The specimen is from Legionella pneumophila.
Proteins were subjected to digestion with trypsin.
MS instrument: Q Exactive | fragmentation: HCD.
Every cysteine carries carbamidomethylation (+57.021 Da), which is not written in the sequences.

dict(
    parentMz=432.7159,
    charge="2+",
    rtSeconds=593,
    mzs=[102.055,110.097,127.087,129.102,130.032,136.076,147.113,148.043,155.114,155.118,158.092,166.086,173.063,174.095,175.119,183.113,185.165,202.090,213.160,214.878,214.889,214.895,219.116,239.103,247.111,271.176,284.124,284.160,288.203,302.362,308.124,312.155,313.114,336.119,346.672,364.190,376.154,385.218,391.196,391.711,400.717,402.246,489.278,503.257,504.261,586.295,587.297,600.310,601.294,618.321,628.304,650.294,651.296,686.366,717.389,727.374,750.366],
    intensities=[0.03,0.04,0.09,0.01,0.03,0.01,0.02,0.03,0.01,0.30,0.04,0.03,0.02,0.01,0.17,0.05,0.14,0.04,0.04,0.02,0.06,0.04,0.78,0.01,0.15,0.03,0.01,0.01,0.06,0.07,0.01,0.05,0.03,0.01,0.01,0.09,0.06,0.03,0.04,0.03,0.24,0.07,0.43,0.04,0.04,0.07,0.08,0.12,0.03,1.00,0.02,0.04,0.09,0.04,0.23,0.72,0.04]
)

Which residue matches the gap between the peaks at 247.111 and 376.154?
For a gap of 129.043, the match is glutamate (E), with residue mass 129.043.

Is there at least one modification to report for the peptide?
Yes. Modification list: oxidation on M1.

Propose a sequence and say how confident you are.
M[Oxidation]VESNLR
Assignment confidence: 0.99

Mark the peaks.
175.12 = y1; 288.20 = y2; 402.25 = y3; 489.28 = y4; 618.32 = y5; 717.39 = y6; 247.11 = b2; 376.15 = b3; 158.09 = y1-NH3; 271.18 = y2-NH3; 385.22 = y3-NH3; 600.31 = y5-H2O; 601.29 = y5-NH3; 183.11 = b2-CH4SO; 312.16 = b3-CH4SO; 219.12 = a2; 400.72 = precursor-CH4SO^2; 102.06 = imm. E

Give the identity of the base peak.
The peak at m/z 618.321 is y5: the last 5 residues (ESNLR), charge 1+.

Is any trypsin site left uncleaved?
None were missed.

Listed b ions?
b2 and b3.

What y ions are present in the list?
y1, y2, y3, y4, y5 and y6.